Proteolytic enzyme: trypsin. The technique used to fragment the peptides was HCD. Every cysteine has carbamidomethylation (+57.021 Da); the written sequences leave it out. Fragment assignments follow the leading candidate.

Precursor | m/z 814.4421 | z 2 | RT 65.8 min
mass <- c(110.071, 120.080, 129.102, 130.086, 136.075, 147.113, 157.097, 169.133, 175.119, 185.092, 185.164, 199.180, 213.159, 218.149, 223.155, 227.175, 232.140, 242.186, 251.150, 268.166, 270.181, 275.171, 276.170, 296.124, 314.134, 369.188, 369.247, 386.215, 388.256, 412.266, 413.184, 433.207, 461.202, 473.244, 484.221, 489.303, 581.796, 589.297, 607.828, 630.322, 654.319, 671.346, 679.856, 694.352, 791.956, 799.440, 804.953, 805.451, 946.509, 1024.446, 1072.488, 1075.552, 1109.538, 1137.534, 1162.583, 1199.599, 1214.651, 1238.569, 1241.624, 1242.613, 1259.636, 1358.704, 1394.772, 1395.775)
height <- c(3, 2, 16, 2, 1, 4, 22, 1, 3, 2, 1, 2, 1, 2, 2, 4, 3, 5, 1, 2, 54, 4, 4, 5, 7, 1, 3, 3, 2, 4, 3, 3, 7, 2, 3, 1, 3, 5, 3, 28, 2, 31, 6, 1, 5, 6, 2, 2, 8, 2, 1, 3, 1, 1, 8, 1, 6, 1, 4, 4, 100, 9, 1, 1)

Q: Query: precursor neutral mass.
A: 1626.870 Da. Working: subtract the proton mass 1.00728 from the m/z, then multiply by 2.

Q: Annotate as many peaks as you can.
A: 175.119 -> y1, 386.215 -> y3, 473.244 -> y4, 671.346 -> y6, 799.440 -> y7, 946.509 -> y8, 1075.552 -> y9, 1162.583 -> y10, 581.796 -> y10^2, 1259.636 -> y11, 630.322 -> y11^2, 1358.704 -> y12, 679.856 -> y12^2, 157.097 -> b1, 270.181 -> b2, 369.247 -> b3, 369.188 -> y3-17, 654.319 -> y6-17, 1241.624 -> y11-18, 1242.613 -> y11-17, 129.102 -> a1, 242.186 -> a2, 185.092 -> internal PS, 185.164 -> internal IV-28, 213.159 -> internal IV, 276.170 -> internal FK, 296.124 -> internal PSE-18, 314.134 -> internal PSE, 461.202 -> internal PSEF, 589.297 -> internal PSEFK, 120.080 -> imm F

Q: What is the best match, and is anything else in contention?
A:
- (carb)-LIVPSEFKPTSPNR (prob. 99%)

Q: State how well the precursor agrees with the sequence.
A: A theoretical m/z of 814.4438 puts the error at -2.0 ppm.

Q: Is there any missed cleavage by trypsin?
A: None were missed.

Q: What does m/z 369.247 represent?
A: Assignment for m/z 369.247: b3, i.e. the first 3 residues (LIV), charge 1+.